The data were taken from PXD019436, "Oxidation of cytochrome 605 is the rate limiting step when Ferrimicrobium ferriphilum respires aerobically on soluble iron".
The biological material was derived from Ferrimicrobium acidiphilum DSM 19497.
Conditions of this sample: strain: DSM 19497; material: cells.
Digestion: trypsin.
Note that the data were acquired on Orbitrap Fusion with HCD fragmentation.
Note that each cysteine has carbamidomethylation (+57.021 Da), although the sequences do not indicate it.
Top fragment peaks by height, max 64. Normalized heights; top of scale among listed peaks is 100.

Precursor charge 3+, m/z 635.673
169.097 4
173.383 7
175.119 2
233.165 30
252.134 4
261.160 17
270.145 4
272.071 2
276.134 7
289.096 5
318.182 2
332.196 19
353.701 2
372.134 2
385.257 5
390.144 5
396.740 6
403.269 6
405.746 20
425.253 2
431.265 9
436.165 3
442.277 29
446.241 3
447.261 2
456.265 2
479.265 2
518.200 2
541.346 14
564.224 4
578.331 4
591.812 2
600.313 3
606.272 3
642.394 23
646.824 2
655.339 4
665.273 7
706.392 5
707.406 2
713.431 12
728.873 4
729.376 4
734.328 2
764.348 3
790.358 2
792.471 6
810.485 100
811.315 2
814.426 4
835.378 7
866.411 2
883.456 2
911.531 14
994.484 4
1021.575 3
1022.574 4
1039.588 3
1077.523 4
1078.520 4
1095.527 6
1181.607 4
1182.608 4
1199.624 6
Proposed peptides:
1. FIAVFQCQTPATVGPIR (firm, 99%)
Elemental formula: C87H137N23O23S | Calculated mass: 1903.9978 Da | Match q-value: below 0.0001 | Protein: Putative lipoprotein YerB (yerB, A0A0D8FX20) | Position in protein: 130-146 | Measured neutral mass: 1903.997 Da
Assigned peaks:
y8: 810.485
a2: 233.165
y4: 442.277
y6: 642.394
y8 2+: 405.746
b3: 332.196
b2: 261.160
y5: 541.346
y9: 911.531
y7: 713.431
b4: 431.265
int(FQ): 276.134
y8-H2O: 792.471
a4: 403.269
b9: 1095.527
y8-H2O 2+: 396.740
y11: 1199.624
int(CQT): 390.144
y3: 385.257
int(QC): 289.096
b6: 706.392
int(TPA-H2O): 252.134
b9-H2O 13C: 1078.520
y13-H2O 2+ 13C: 729.376
y12-H2O 2+: 655.339
b8: 994.484
y13-H2O 2+: 728.873
int(PA): 169.097
y11-H2O 13C: 1182.608
b5: 578.331
y11-H2O: 1181.607
int(FQCQ): 564.224
y10-H2O 13C: 1022.574
b9-H2O: 1077.523
int(TPA): 270.145
y10: 1039.588
y10-H2O: 1021.575
int(FQC): 436.165
y11 2+: 600.313
int(AVFQ): 446.241
int(AVF): 318.182
y9 2+: 456.265
y1: 175.119
y9-H2O 2+: 447.261
y4-NH3: 425.253
int(QCQT): 518.200
int(CQT-H2O): 372.134